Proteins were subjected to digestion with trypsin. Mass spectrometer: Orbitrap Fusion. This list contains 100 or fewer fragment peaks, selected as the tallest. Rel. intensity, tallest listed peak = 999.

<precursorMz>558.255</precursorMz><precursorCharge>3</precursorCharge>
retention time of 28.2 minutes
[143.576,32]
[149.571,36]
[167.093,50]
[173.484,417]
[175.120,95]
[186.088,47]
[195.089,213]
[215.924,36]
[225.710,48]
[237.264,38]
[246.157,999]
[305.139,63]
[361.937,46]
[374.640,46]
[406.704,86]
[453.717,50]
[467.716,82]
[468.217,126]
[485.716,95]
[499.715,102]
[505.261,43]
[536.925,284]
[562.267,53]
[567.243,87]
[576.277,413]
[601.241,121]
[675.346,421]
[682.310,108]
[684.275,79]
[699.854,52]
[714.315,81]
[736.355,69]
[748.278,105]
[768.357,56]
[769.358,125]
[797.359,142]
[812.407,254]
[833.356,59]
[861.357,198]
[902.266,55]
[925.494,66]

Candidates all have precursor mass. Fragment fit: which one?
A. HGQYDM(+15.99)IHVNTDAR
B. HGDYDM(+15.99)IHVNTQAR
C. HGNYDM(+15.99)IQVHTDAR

The answer is HGQYDM(+15.99)IHVNTDAR, option A.

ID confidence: near certain, 99%
What each peak is: {"a2": 167.093, "y1": 175.120, "GQ internal": 186.088, "b2": 195.089, "y2": 246.157, "b3-18": 305.139, "b6^2": 374.640, "y7^2": 406.704, "b8^2": 499.715, "precursor-64^3": 536.925, "y5": 576.277, "b5": 601.241, "y6": 675.346, "b6-64": 684.275, "b12^2": 714.315, "y13-64^2": 736.355, "b6": 748.278, "y13^2": 768.357, "b7-64": 797.359, "y7": 812.407, "b7": 861.357, "y8": 925.494}